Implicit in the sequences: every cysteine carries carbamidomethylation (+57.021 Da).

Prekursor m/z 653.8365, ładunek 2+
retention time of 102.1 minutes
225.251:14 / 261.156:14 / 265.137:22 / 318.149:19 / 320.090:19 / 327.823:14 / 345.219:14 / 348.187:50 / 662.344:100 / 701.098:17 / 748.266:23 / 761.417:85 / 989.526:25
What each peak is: [(662.34, "y7"), (761.42, "y8"), (348.19, "y4"), (989.53, "y10"), (320.09, "int(GM[Oxidation]D)"), (318.15, "b3"), (261.16, "y3")]
Interpretation: LGM[Oxidation]DLVSQVSGGK, probability 90%
Modified residues: oxidation on M3
Calculated mass: 1305.6599 Da
Explained intensity: 75%
Backbone bonds with an ion: 5 of 12
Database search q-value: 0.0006
Order taken from the database: L1-M3, D4-L5, S7-V9, G11-K13

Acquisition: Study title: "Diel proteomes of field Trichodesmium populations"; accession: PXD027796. Conditions of this sample: organism: Trichodesmium; material: colonies of mixed morphology; setting: open ocean surface, subtropical Atlantic; extract: SDS protein extract, tryptic digest. Enzyme used for proteolysis: trypsin. Analysis was carried out on Q Exactive HF.